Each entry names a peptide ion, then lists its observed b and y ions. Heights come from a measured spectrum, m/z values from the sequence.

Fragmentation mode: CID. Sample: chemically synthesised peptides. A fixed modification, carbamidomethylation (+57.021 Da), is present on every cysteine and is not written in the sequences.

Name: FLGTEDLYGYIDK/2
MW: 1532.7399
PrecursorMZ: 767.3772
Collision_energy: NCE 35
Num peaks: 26
261.160 6 b(2)
262.140 4 y(2)
318.181 2 b(3)
375.224 7 y(3)
419.229 3 b(4)
436.232 1 y(7)^2
538.287 6 y(4)
548.271 3 b(5)
595.309 26 y(5)
608.790 2 y(10)^2
637.301 5 y(11)^2
663.298 6 b(6)
693.843 9 y(12)^2
758.372 100 y(6)
776.383 2 b(7)
871.456 9 y(7)
939.446 7 b(8)
986.483 22 y(8)
996.467 3 b(9)
1115.526 16 y(9)
1159.531 4 b(10)
1216.573 6 y(10)
1272.615 5 b(11)
1273.595 66 y(11)
1386.679 2 y(12)
1387.642 5 b(12)

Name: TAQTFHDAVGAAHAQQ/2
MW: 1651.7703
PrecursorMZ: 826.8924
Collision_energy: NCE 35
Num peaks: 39
275.135 2 y(2)
301.151 1 b(3)
346.172 3 y(3)
391.201 1 y(8)^2
402.198 2 b(4)
483.231 14 y(4)
484.233 2 y(10)^2
486.233 1 b(9)^2
549.267 3 b(5)
550.262 1 b(11)^2
552.763 4 y(11)^2
554.268 13 y(5)
585.781 1 b(12)^2
625.305 6 y(6)
626.297 3 y(12)^2
654.310 22 b(13)^2
676.821 7 y(13)^2
682.327 40 y(7)
686.326 10 b(6)
689.829 20 b(14)^2
740.850 8 y(14)^2
753.858 100 b(15)^2
776.369 3 y(15)^2
781.395 15 y(8)
801.353 18 b(7)
852.432 17 y(9)
872.390 14 b(8)
967.459 21 y(10)
971.458 42 b(9)
1028.480 8 b(10)
1099.517 22 b(11)
1104.518 33 y(11)
1170.554 34 b(12)
1251.587 9 y(12)
1307.613 14 b(13)
1352.634 6 y(13)
1378.650 15 b(14)
1480.693 1 y(14)
1506.708 1 b(15)

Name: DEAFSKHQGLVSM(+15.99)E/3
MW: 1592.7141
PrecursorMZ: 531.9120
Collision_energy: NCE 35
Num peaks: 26
245.077 9 b(2)
295.096 3 y(2)
316.114 4 b(3)
382.128 6 y(3)
458.713 1 y(8)^2
463.182 4 b(4)
472.217 2 b(8)^2
481.196 2 y(4)
500.728 1 b(9)^2
522.761 6 y(9)^2
550.214 1 b(5)
557.270 3 b(10)^2
566.277 4 y(10)^2
606.804 21 b(11)^2
639.811 10 y(11)^2
650.320 19 b(12)^2
651.302 3 y(6)
675.330 41 y(12)^2
678.309 1 b(6)
723.838 100 b(13)^2
779.360 1 y(7)
815.368 1 b(7)
916.419 1 y(8)
943.427 1 b(8)
1131.546 1 y(10)
1299.633 1 b(12)

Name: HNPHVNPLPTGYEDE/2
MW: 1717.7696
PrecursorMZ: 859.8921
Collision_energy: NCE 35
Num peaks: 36
252.109 3 b(2)
263.087 1 y(2)
349.162 1 b(3)
392.130 1 y(3)
398.696 1 b(7)^2
455.238 1 b(8)^2
486.221 4 b(4)
554.288 2 b(10)^2
555.193 1 y(4)
582.799 4 b(11)^2
585.289 16 b(5)
612.215 3 y(5)
664.331 10 b(12)^2
685.815 2 y(12)^2
699.332 22 b(6)
713.262 13 y(6)
728.852 18 b(13)^2
734.341 1 y(13)^2
786.365 29 b(14)^2
791.363 5 y(14)^2
796.385 6 b(7)
810.315 100 y(7)
909.469 75 b(8)
923.399 3 y(8)
1006.522 3 b(9)
1020.452 22 y(9)
1107.569 5 b(10)
1134.495 21 y(10)
1164.591 4 b(11)
1233.563 3 y(11)
1327.654 5 b(12)
1370.622 1 y(12)
1456.697 1 b(13)
1467.675 17 y(13)
1571.724 1 b(14)
1581.718 2 y(14)

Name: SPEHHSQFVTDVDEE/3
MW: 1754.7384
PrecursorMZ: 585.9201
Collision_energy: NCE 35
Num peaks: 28
185.092 1 b(2)
226.100 1 b(4)^2
277.103 2 y(2)
294.630 1 b(5)^2
314.135 1 b(3)
338.146 1 b(6)^2
392.130 3 y(3)
402.175 1 b(7)^2
475.709 1 b(8)^2
491.198 1 y(4)
525.244 4 b(9)^2
575.767 3 b(10)^2
588.253 1 b(5)
606.225 1 y(5)
633.281 8 b(11)^2
653.283 1 y(11)^2
675.284 1 b(6)
682.815 30 b(12)^2
707.273 1 y(6)
740.329 36 b(13)^2
803.343 1 b(7)
804.850 100 b(14)^2
950.411 1 b(8)
953.410 1 y(8)
1049.480 1 b(9)
1150.528 1 b(10)
1168.500 1 y(10)
1265.555 1 b(11)

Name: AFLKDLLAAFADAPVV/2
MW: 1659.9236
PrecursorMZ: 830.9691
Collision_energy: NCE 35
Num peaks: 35
314.207 40 y(3)
332.197 1 b(3)
385.245 12 y(4)
460.292 1 b(4)
472.284 1 b(9)^2
500.271 6 y(5)
545.818 1 b(10)^2
571.309 32 y(6)
575.319 3 b(5)
581.337 1 b(11)^2
638.850 5 b(12)^2
665.374 3 y(13)^2
674.369 4 b(13)^2
688.403 18 b(6)
718.377 77 y(7)
721.916 4 y(14)^2
722.895 7 b(14)^2
772.430 29 b(15)^2
789.414 36 y(8)
795.451 1 y(15)^2
801.487 48 b(7)
860.451 25 y(9)
872.524 48 b(8)
943.561 100 b(9)
973.535 11 y(10)
1086.619 1 y(11)
1090.630 76 b(10)
1161.667 23 b(11)
1201.646 1 y(12)
1276.694 20 b(12)
1329.741 3 y(13)
1347.731 74 b(13)
1442.825 1 y(14)
1444.783 1 b(14)
1543.852 1 b(15)

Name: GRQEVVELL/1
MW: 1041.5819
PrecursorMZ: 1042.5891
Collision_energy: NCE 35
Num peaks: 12
342.188 3 b(3)
374.229 1 y(3)
471.231 17 b(4)
473.297 1 y(4)
570.299 9 b(5)
572.365 1 y(5)
669.368 14 b(6)
701.408 1 y(6)
798.410 100 b(7)
829.467 1 y(7)
911.495 31 b(8)
985.568 2 y(8)